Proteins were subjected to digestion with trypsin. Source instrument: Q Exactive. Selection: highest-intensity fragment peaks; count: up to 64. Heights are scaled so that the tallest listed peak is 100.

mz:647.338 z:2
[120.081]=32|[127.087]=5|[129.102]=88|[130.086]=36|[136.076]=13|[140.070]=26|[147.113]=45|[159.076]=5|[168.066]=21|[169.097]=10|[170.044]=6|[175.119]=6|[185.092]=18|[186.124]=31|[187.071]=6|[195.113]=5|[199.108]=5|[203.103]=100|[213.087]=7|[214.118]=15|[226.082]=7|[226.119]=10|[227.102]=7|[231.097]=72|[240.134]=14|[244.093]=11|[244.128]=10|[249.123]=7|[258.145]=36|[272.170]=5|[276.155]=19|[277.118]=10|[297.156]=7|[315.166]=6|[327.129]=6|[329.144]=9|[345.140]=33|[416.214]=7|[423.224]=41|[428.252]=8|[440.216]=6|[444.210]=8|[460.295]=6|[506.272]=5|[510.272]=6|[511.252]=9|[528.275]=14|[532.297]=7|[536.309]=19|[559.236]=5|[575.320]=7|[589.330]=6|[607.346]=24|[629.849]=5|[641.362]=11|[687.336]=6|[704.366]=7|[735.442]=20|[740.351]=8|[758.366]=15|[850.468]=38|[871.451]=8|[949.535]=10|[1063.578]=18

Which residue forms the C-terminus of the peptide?
Lysine (K)

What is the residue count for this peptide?
Peptide length = 11 residues.

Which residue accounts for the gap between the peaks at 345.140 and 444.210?
The two peaks differ by 99.070; this matches valine (V), residue mass 99.068.

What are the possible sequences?
TENVDKAIFEK, 99%

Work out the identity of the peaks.
mz,ion
120.081,imm(F)
129.102,y1-H2O
130.086,y1-NH3
147.113,y1
186.124,NV-CO internal
203.103,a2
213.087,b2-H2O
214.118,NV internal
226.082,EN-H2O internal
231.097,b2
244.093,EN internal
244.128,DK internal
249.123,FE-CO internal
258.145,y2-H2O
276.155,y2
277.118,FE internal
315.166,DKA internal
327.129,b3-H2O
329.144,NVD internal
345.140,b3
416.214,a4
423.224,y3
428.252,DKAI internal
444.210,b4
460.295,KAIF internal
532.297,y9++
536.309,y4
559.236,b5
589.330,y5-H2O
607.346,y5
687.336,b6
735.442,y6
740.351,b7-H2O
758.366,b7
850.468,y7
871.451,b8
949.535,y8
1063.578,y9

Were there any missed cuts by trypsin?
1, on the C-terminal side of K6.

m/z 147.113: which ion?
The peak at m/z 147.113 is the ion y1, which here means the last residue (K), charge 1+.